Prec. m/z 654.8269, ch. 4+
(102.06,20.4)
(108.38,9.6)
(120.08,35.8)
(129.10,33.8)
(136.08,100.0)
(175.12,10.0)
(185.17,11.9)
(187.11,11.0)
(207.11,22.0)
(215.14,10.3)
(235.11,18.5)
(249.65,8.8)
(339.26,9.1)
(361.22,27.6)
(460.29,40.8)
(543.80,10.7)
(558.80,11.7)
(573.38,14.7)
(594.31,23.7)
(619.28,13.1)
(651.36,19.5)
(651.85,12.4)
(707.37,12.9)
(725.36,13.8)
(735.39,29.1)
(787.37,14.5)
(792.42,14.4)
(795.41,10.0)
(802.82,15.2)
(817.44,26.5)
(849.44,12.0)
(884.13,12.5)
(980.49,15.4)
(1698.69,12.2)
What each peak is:
mz,ion
175.12,y1 +R
361.22,y3 +SV
460.29,y4 +V
573.38,y5 +L
817.44,y7 +DE
235.11,b2 +YA
207.11,a2
187.11,internal VS
102.06,immonium E
120.08,immonium F
136.08,immonium Y
Candidates:
1. YAFFADHEGKLDEIYDELVSVR | 90%
Modified residues: none
Monoisotopic mass: 2615.2544 Da
Precursor error: +9.2 ppm
Explained intensity: 49%
Backbone bonds with an ion: 6 of 21
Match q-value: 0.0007
Protein's organism: Acididesulfobacillus acetoxydans

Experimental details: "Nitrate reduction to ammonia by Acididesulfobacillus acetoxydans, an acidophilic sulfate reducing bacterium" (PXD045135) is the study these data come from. The sample comes from Acididesulfobacillus acetoxydans. The sample: strain: DSM 29876; material: cells; medium: anoxic basal medium with glycerol and yeast extract; time: mid-exponential phase; treatment: nitrate as electron acceptor (20 mM nitrate). Enzyme: trypsin. Instrument: Orbitrap Exploris 480, HCD.